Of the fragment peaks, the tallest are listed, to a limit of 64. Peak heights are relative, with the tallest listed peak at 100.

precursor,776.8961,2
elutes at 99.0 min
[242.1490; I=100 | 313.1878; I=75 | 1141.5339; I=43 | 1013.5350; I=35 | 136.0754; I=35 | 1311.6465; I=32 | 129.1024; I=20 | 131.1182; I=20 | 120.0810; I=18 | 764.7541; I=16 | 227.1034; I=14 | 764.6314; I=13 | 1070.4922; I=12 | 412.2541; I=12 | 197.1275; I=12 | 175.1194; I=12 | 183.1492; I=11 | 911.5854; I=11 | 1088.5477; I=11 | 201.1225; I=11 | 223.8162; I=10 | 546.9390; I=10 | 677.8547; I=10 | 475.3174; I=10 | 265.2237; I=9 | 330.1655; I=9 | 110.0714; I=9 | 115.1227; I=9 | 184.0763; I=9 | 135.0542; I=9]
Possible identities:
- IQAVAVC[Carbamidomethyl]MEIGSFK	good
Molecular formula: C68H113N17O20S2
Theoretical neutral mass: 1551.7789 Da
Bond coverage: 4 of 13
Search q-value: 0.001
Protein match: Telomeric repeat-binding factor 1 (Terf1, P70371)
Residues: 165-178
Taxon: Mus musculus
Measured neutral mass: 1551.778 Da
Order not shown by the fragments: I1-Q2, V6-K14
Matched peaks: 1070.4922 -> y9, 1141.5339 -> y10, 1311.6465 -> y12, 242.1490 -> b2, 313.1878 -> b3, 412.2541 -> b4, 129.1024 -> y1-H2O, 120.0810 -> Imm-F

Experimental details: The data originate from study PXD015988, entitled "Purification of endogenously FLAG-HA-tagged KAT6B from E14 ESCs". Species: Mus musculus. Endogenous KAT6B was tagged at its N-terminus with FLAG-HA by CRISPR editing in mouse E14 embryonic stem cells, and KAT6B with its associated proteins was purified from nuclear extract by anti-FLAG affinity purification to identify interaction partners. Three replicate purifications were analysed. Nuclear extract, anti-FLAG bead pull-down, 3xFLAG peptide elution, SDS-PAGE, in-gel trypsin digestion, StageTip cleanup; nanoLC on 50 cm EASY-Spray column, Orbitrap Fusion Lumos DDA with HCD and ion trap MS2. Sample details: strain: E14 embryonic stem cells; material: nuclear extract; genotype: endogenous N-terminal FLAG-HA-tagged Kat6b; treatment: FLAG affinity purification, bait KAT6B; extract: anti-FLAG pull-down eluate, in-gel trypsin digest. The proteins underwent trypsin digestion. Mass spectrometer: Orbitrap Fusion Lumos. Fragmentation method: HCD.